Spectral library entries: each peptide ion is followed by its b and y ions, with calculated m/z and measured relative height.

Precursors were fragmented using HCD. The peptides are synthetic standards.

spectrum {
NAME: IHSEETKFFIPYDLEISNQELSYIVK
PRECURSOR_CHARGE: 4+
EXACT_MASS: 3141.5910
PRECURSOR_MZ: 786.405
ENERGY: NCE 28
• 804.391 — 100 b13++
• 925.454 — 90 b15++
• 851.487 — 84 y7
• 722.445 — 78 y6
• 1232.631 — 75 b10
• 251.150 — 72 b2
• 616.819 — 63 b10++
• 1180.621 — 62 y10
• 609.361 — 58 y5
• 246.181 — 43 y2
• 860.933 — 40 b14++
• 979.546 — 34 y8
• 1093.589 — 34 y9
• 147.113 — 33 y1
• 522.329 — 24 y4
• 359.265 — 22 y3
• 560.277 — 20 b9++
• 1119.547 — 19 b9
• 697.315 — 15 b6
• 981.996 — 15 b16++
• 596.267 — 13 b5
• 825.410 — 12 b7
• 1293.705 — 12 y11
• 746.877 — 11 b12++
• 1025.512 — 11 b17++
• 338.182 — 10 b3
• 665.346 — 9 b11++
• 1146.563 — 9 b19++
• 647.356 — 8 y11++
• 972.479 — 7 b8
• 486.743 — 6 b8++
• 547.298 — 6 y9++
• 467.225 — 4 b4
• 955.991 — 4 y16++
• 907.465 — 3 y15++
• 1082.533 — 3 b18++
}

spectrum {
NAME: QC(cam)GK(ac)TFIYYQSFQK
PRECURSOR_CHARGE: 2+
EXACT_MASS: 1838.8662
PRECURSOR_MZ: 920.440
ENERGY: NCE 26
• 963.457 — 100 y7
• 1324.657 — 63 y10
• 1223.609 — 50 y9
• 1076.541 — 49 y8
• 800.394 — 41 y6
• 346.118 — 29 b3
• 509.272 — 29 y4
• 1551.784 — 27 y12
• 637.330 — 19 y5
• 289.096 — 18 b2
• 422.240 — 10 y3
• 516.224 — 10 b4
• 275.171 — 9 y2
• 877.424 — 8 b7
• 1494.763 — 6 y11
• 147.113 — 3 y1
• 617.271 — 3 b5
• 764.340 — 3 b6
• 856.411 — 2 y13++
• 1040.487 — 2 b8
• 1203.550 — 2 b9
}

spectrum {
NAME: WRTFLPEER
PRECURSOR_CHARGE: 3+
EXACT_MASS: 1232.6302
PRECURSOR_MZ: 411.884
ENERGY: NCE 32
• 530.257 — 100 y4
• 591.304 — 51 b4
• 304.162 — 38 y2
• 265.632 — 37 y4++
• 433.204 — 29 y3
• 175.119 — 20 y1
• 444.235 — 13 b3
• 704.388 — 11 b5
• 343.188 — 7 b2
• 643.341 — 2 y5
• 296.156 — 1 b4++
• 524.283 — 1 y8++
}